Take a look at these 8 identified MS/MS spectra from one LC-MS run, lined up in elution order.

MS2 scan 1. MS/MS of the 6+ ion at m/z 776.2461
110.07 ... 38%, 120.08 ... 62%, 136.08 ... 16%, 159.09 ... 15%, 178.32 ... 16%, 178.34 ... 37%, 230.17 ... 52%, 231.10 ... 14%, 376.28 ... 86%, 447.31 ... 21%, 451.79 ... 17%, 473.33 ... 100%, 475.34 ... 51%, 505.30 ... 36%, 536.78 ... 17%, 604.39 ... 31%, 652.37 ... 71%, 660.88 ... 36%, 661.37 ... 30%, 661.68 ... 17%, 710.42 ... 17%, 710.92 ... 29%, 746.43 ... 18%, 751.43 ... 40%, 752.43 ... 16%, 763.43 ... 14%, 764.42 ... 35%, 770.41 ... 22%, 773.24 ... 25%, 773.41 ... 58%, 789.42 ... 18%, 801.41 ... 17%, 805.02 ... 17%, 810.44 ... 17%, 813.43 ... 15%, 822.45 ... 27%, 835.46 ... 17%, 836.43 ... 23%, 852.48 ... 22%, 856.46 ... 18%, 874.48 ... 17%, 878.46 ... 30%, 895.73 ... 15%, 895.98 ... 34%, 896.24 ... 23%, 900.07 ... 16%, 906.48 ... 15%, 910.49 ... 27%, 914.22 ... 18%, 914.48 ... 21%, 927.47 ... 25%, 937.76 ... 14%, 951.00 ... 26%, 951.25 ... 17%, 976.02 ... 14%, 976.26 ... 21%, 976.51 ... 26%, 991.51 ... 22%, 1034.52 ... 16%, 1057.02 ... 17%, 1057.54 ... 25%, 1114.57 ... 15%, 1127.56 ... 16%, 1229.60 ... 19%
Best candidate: [TMT6plex]-GFAFVTFDDHDTVDK[TMT6plex]IVVQK[TMT6plex]YHTIN[Deamidated]GHNC[Carbamidomethyl]EVK[TMT6plex] via the M+1 peak (fairly confident, 85%) or something unlisted (doubtful, 15%)
PTMs: a TMT 6/10/11-plex tag on the N-terminus, a TMT 6/10/11-plex tag on K15, a TMT 6/10/11-plex tag on K20, deamidation on N25, carbamidomethylation on C29 and a TMT 6/10/11-plex tag on K32
Cleavages seen: 14 of 31
Protein's organism: Homo sapiens
Marked peaks: 376.28 [y1]; 652.37 [b4]; 120.08 [immonium F]; 773.41 [prec-17^6+i]; 230.17 [whole tag]; 475.34 [y2]; 751.43 [b5]; 110.07 [immonium H]; 505.30 [b3]; 764.42 [y4]; 604.39 [y3]; 878.46 [y5]; 822.45 [b18^3]; 773.24 [prec-17^6]; 852.48 [b6]; 1229.60 [b9]; 789.42 [b17^3]; 536.78 [y7^2]; 136.08 [immonium Y]; 1114.57 [b8]

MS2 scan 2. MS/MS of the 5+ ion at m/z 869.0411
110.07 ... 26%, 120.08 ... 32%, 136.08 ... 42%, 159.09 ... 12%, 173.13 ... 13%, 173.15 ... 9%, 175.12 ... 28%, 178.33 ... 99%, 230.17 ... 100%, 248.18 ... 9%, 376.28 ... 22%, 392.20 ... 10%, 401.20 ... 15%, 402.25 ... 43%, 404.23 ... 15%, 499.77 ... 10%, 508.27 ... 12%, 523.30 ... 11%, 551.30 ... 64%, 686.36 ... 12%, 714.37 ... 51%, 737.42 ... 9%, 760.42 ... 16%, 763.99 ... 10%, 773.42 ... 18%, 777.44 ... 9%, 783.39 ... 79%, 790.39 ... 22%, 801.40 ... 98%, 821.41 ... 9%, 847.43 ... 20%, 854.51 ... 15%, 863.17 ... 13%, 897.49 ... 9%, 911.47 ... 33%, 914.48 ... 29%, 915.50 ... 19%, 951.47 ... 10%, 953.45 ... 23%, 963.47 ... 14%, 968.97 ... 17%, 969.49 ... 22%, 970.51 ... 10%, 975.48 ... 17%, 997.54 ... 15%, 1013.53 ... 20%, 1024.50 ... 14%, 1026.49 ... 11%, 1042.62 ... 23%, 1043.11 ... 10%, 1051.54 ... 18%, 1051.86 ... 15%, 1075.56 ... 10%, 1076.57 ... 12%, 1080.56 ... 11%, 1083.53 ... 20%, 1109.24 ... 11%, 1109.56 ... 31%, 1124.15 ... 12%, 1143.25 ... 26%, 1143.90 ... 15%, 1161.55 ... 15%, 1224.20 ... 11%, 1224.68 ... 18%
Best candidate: [TMT6plex]-SSFYSLTSSNISK[TMT6plex]WELDDSSEK[TMT6plex]HAYSWDINR via the M+1 peak (confident, 98%)
PTMs: a TMT 6/10/11-plex tag on the N-terminus, a TMT 6/10/11-plex tag on K13 and a TMT 6/10/11-plex tag on K22
Cleavages seen: 16 of 30
Protein's organism: Homo sapiens
Marked peaks: 230.17 [whole tag]; 801.40 [b5]; 783.39 [b5-18]; 551.30 [b3]; 714.37 [b4]; 402.25 [y3]; 136.08 [immonium Y]; 911.47 [y13^2]; 120.08 [immonium F]; 914.48 [b6]; 175.12 [y1]; 110.07 [immonium H]; 953.45 [y7]; 790.39 [y6]; 975.48 [y20^3]; 968.97 [y14^2]; 997.54 [b7-18]; 404.23 [b2]; 1161.55 [y9]; 1024.50 [y8]; 159.09 [immonium W]; 1026.49 [y15^2]; 1109.24 [y24^3]; 523.30 [a3]

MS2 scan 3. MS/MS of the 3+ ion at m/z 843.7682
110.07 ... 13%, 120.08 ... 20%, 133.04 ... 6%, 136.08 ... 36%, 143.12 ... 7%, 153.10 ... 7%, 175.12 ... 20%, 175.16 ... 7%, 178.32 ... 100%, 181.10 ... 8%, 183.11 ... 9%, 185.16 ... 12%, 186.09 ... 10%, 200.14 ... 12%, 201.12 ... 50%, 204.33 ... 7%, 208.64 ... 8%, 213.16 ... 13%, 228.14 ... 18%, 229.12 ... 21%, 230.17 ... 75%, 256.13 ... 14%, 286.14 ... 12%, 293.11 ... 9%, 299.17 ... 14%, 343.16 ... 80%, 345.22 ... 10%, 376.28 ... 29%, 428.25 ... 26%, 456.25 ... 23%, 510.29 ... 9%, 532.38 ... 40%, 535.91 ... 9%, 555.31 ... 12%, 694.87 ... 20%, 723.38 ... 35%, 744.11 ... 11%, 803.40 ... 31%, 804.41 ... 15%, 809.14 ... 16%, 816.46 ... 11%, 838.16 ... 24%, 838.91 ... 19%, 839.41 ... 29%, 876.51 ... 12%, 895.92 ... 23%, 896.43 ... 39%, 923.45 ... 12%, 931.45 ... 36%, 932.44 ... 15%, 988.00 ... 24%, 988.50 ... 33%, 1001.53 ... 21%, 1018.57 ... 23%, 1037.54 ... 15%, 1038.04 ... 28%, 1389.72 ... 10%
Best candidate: DLGGIVLANAC[Carbamidomethyl]GPC[Carbamidomethyl]IGQWDRK[TMT6plex] (confident, 99%)
PTMs: carbamidomethylation on C11, carbamidomethylation on C14 and a TMT 6/10/11-plex tag on K21
Precursor mass error: -0.1 ppm
Cleavages seen: 13 of 20
Protein's organism: Homo sapiens
Marked peaks: 343.16 [b4]; 230.17 [whole tag]; 201.12 [a2]; 532.38 [y2]; 931.45 [y14^2]; 723.38 [y10^2]; 988.50 [y15^2+i]; 803.40 [y11^2]; 376.28 [y1]; 839.41 [y12^2+i]; 1038.04 [y16^2+i]; 428.25 [a5]; 988.00 [y15^2]; 456.25 [b5]; 1018.57 [y6]; 1001.53 [y6-17]; 229.12 [b2]; 694.87 [y9^2]; 838.91 [y12^2]; 228.14 [internal LGG]; 1037.54 [y16^2]; 299.17 [internal LAN]; 213.16 [internal IV]; 185.16 [internal IV-28]; 286.14 [b3]; 555.31 [b6]; 816.46 [y4-17]; 186.09 [internal AN]; 133.04 [immonium C(cam)]

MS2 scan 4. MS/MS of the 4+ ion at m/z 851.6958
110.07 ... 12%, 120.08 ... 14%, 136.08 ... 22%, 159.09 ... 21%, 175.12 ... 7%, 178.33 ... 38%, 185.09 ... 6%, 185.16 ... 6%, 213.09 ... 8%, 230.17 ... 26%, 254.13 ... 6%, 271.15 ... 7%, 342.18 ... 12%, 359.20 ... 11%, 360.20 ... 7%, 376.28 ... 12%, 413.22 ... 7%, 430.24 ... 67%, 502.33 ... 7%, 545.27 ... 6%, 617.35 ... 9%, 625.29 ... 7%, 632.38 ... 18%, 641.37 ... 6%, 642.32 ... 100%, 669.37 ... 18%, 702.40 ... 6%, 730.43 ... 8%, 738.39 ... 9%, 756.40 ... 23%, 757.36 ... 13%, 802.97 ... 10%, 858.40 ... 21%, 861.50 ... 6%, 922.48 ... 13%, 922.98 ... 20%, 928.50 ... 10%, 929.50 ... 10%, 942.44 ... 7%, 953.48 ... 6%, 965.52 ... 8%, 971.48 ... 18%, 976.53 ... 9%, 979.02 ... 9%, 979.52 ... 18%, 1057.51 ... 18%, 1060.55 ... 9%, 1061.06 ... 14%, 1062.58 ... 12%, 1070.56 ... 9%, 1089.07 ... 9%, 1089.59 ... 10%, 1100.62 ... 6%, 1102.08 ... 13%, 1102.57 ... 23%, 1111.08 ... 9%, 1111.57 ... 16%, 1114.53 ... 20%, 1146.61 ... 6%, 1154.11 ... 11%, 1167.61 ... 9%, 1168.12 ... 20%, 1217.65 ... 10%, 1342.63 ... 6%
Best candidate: NRPTSISWDGLDSGK[TMT6plex]LYTLVLTDPDAPSR (confident, 99%)
PTMs: a TMT 6/10/11-plex tag on K15
Precursor mass error: -2.4 ppm
Cleavages seen: 19 of 28
Protein's organism: Homo sapiens
Marked peaks: 642.32 [y6]; 430.24 [y4]; 230.17 [whole tag]; 756.40 [b7]; 1102.57 [b18-17^2]; 136.08 [immonium Y]; 858.40 [y8]; 159.09 [immonium W]; 1114.53 [b10]; 922.98 [b15^2+i]; 1168.12 [b19^2+i]; 1057.51 [b9]; 971.48 [y9]; 669.37 [b6]; 979.52 [b16^2+i]; 1111.57 [b18^2+i]; 1061.06 [b17^2+i]; 1102.08 [b18-18^2]; 922.48 [b15^2]; 757.36 [y7]; 342.18 [y3-17]; 359.20 [y3]; 1167.61 [b19^2]; 1070.56 [y10]; 1111.08 [b18^2]; 1060.55 [b17^2]; 979.02 [b16^2]; 738.39 [b7-18]; 617.35 [internal DSGK[TMT6plex]]; 213.09 [internal DP]; 175.12 [y1]; 625.29 [y6-17]; 271.15 [b2]; 413.22 [y4-17]; 254.13 [b2-17]; 641.37 [a6]; 953.48 [y9-18]; 1342.63 [b12]; 545.27 [y5]; 185.09 [internal PS]

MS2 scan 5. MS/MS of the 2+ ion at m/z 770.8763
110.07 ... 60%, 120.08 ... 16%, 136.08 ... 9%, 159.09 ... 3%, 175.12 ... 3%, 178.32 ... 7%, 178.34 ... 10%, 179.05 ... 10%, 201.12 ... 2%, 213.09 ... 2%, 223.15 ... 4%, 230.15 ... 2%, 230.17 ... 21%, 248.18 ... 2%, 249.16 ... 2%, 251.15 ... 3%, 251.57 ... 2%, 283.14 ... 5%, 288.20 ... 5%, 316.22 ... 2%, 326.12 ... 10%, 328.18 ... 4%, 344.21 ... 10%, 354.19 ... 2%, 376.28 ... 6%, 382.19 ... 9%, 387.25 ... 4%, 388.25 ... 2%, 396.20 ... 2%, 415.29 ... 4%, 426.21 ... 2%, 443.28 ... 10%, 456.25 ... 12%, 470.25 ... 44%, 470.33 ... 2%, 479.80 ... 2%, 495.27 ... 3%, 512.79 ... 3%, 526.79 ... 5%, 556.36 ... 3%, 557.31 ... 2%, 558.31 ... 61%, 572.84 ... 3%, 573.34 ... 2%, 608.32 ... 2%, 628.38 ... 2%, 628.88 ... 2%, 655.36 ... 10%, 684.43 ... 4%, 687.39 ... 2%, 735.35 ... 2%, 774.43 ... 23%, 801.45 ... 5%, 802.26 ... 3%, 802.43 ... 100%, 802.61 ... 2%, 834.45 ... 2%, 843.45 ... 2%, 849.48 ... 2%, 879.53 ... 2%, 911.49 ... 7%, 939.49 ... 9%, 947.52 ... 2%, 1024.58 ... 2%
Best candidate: [TMT6plex]-NVDPFHIYFC[Carbamidomethyl] (confident, 99%)
PTMs: a TMT 6/10/11-plex tag on the N-terminus and carbamidomethylation on C10
Precursor mass error: -0.2 ppm
Cleavages seen: 9 of 9
Protein's organism: Homo sapiens
Termini: one end was not made by the enzyme
Marked peaks: 802.43 [b5]; 558.31 [b3]; 110.07 [immonium H]; 470.25 [b6^2]; 774.43 [a5]; 230.17 [whole tag]; 120.08 [immonium F]; 326.12 [y2]; 443.28 [b2]; 344.21 [b1]; 179.05 [y1]; 655.36 [b4]; 939.49 [b6]; 382.19 [internal PFH]; 136.08 [immonium Y]; 911.49 [a6]; 526.79 [b7^2]; 415.29 [a2]; 223.15 [internal HI-28]; 251.15 [internal HI]; 495.27 [internal PFHI]; 213.09 [internal DP]; 316.22 [a1]; 608.32 [b8^2]

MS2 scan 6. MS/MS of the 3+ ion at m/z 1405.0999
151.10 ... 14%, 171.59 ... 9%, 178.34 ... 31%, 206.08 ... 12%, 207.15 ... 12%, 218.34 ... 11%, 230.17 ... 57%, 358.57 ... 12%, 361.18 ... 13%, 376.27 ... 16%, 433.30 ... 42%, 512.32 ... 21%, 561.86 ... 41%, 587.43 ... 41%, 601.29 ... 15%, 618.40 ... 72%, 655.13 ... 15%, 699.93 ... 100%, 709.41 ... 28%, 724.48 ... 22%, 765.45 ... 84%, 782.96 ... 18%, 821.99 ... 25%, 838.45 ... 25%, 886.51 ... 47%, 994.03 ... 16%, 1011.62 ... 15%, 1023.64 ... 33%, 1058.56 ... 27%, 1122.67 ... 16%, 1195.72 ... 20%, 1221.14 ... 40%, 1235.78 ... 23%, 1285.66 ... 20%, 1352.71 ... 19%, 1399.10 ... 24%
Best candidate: [TMT6plex]-K[TMT6plex]HGLEVIYMIEPIDEYC[Carbamidomethyl]VQQLK[TMT6plex]EFEGK[TMT6plex] via the M+1 peak (confident, 99%)
PTMs: a TMT 6/10/11-plex tag on the N-terminus, a TMT 6/10/11-plex tag on K1, carbamidomethylation on C17, a TMT 6/10/11-plex tag on K22 and a TMT 6/10/11-plex tag on K27
Cleavages seen: 17 of 26
Protein's organism: Homo sapiens
Marked peaks: 699.93 [b8^2]; 765.45 [b9^2]; 618.40 [b7^2]; 230.17 [whole tag]; 886.51 [b11^2]; 433.30 [y2]; 561.86 [b6^2]; 587.43 [b1]; 1221.14 [y16^2]; 1023.64 [b5]; 709.41 [y4]; 1058.56 [y13^2]; 838.45 [y5]; 821.99 [b10^2]; 1399.10 [prec-17^3]; 1235.78 [b7]; 724.48 [b2]; 512.32 [b5^2]; 1195.72 [y6]; 1285.66 [y17^2]; 782.96 [y9^2]; 376.27 [y1]; 994.03 [y12^2]

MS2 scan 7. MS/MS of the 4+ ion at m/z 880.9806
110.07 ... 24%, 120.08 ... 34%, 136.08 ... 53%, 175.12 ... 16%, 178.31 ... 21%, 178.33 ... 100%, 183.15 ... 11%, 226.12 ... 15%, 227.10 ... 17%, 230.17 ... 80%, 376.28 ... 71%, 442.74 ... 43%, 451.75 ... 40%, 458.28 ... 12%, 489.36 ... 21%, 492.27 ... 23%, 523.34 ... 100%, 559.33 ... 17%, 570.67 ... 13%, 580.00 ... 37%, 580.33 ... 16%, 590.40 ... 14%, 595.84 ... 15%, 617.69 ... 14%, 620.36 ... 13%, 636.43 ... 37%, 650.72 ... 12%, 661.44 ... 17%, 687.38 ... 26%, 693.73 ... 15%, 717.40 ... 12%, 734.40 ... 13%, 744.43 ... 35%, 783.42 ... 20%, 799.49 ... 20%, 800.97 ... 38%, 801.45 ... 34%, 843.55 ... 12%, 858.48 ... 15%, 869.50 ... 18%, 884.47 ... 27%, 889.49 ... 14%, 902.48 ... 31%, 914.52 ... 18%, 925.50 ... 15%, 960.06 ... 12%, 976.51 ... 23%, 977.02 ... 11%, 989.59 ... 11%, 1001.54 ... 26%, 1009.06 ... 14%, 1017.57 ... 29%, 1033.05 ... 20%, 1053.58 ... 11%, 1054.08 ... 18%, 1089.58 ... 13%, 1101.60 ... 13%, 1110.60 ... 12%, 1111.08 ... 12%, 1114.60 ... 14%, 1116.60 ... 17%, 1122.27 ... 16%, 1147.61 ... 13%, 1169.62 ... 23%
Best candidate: [TMT6plex]-DLTQNTVVSINFK[TMT6plex]DPQFAEDYIFK[TMT6plex] via the M+1 peak (confident, 99%)
PTMs: a TMT 6/10/11-plex tag on the N-terminus, a TMT 6/10/11-plex tag on K13 and a TMT 6/10/11-plex tag on K24
Cleavages seen: 15 of 23
Protein's organism: Homo sapiens
Marked peaks: 523.34 [y2]; 230.17 [whole tag]; 376.28 [y1]; 136.08 [immonium Y]; 636.43 [y3]; 120.08 [immonium F]; 902.48 [b6]; 1017.57 [b14^2]; 884.47 [b6-18]; 1001.54 [b7]; 687.38 [b4]; 783.42 [b5-18]; 799.49 [y4]; 1054.08 [y13^2+i]; 914.52 [y5]; 559.33 [b3]; 1114.60 [y7]; 1009.06 [b14-17^2]; 734.40 [internal NFK[TMT6plex]D]; 1110.60 [y14^2]; 960.06 [b13^2]; 458.28 [b2]; 1053.58 [y13^2]

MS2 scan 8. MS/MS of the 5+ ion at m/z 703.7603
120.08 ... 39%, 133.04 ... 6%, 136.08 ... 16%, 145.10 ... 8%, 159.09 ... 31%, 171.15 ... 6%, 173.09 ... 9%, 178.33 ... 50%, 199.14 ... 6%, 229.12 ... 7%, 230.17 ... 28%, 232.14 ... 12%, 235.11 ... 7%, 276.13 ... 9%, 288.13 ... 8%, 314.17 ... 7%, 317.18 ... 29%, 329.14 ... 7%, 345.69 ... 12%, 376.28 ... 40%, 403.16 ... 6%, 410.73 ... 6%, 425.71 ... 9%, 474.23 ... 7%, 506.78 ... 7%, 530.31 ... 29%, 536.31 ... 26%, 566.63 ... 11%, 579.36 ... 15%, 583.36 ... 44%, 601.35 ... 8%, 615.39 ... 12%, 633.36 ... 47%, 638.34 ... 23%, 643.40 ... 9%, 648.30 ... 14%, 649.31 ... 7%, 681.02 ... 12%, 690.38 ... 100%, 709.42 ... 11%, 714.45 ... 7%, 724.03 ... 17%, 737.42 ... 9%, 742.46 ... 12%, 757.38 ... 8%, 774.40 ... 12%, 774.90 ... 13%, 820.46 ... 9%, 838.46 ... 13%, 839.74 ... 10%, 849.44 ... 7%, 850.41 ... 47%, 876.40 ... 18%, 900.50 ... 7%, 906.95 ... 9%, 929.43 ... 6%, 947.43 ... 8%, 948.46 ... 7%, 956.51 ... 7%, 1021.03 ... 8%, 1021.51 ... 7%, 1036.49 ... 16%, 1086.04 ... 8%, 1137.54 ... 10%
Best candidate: TAFQEALDAAGDK[TMT6plex]LVVVDFSATWC[Carbamidomethyl]GPC[Carbamidomethyl]K[TMT6plex] (fairly confident, 90%)
PTMs: a TMT 6/10/11-plex tag on K13, carbamidomethylation on C24, carbamidomethylation on C27 and a TMT 6/10/11-plex tag on K28
Precursor mass error: -0.8 ppm
Cleavages seen: 11 of 27
Protein's organism: Homo sapiens
Marked peaks: 690.38 [y4]; 633.36 [y3]; 850.41 [y5]; 376.28 [y1]; 120.08 [immonium F]; 159.09 [immonium W]; 530.31 [internal GDK[TMT6plex]]; 317.18 [y3^2]; 230.17 [whole tag]; 536.31 [y2]; 876.40 [b8]; 1036.49 [y6]; 648.30 [b6]; 774.90 [b13^2+i]; 345.69 [y4^2]; 774.40 [b13^2]; 1137.54 [y7]; 276.13 [internal FQ]; 173.09 [b2]; 643.40 [internal GDK[TMT6plex]L]; 425.71 [y5^2]; 145.10 [a2]; 288.13 [internal TW]; 601.35 [internal AGDK[TMT6plex]]; 329.14 [internal QEA]; 314.17 [internal EAL]; 956.51 [y22^3]; 235.11 [internal FS]; 229.12 [internal LD]; 199.14 [internal VV]; 171.15 [internal VV-28]; 929.43 [b9-18]; 133.04 [immonium C(cam)]

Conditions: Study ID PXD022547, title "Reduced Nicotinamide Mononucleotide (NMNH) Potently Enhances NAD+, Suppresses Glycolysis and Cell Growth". Sample origin: Homo sapiens. Sample conditions: material: cultured cells. Proteolysis: trypsin. How were the spectra acquired? On Orbitrap Fusion Lumos, using HCD.